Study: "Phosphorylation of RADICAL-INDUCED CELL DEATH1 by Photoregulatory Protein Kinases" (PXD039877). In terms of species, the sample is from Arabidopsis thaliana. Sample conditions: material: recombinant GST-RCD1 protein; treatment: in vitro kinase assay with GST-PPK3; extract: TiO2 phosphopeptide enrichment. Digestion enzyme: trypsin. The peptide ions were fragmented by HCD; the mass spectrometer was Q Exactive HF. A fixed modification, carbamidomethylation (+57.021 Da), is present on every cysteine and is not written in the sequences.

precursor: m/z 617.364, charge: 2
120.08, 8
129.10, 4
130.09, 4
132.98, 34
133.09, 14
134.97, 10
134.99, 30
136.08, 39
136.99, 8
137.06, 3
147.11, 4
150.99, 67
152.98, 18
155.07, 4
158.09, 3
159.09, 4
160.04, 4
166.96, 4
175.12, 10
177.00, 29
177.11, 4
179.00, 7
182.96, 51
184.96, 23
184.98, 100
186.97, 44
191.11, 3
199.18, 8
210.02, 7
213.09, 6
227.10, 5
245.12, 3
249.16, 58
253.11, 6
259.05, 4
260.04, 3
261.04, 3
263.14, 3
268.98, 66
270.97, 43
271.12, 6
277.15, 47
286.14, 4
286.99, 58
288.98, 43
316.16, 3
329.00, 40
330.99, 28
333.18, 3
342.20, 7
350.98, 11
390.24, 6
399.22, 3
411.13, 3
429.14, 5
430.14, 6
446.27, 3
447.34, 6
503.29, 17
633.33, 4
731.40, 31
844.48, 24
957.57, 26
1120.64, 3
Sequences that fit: {"LYLIDLGLASR": "very high, 99%"}
Mods: none | Formula: C57H96N14O16 | Theoretical neutral mass: 1232.7129 Da | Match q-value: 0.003 | Measured neutral mass: 1232.713 Da | Order not fixed by the main ion series: D5-L6, A9-S10
Assigned peaks:
* 136.08 = imm Y
* 158.09 = y1-17
* 175.12 = y1
* 245.12 = y2-17
* 249.16 = a2
* 277.15 = b2
* 286.14 = DLG internal
* 316.16 = y3-17
* 333.18 = y3
* 342.20 = LID internal
* 390.24 = b3
* 399.22 = IDLG internal
* 446.27 = y4
* 503.29 = y5
* 731.40 = y7
* 844.48 = y8
* 957.57 = y9
* 1120.64 = y10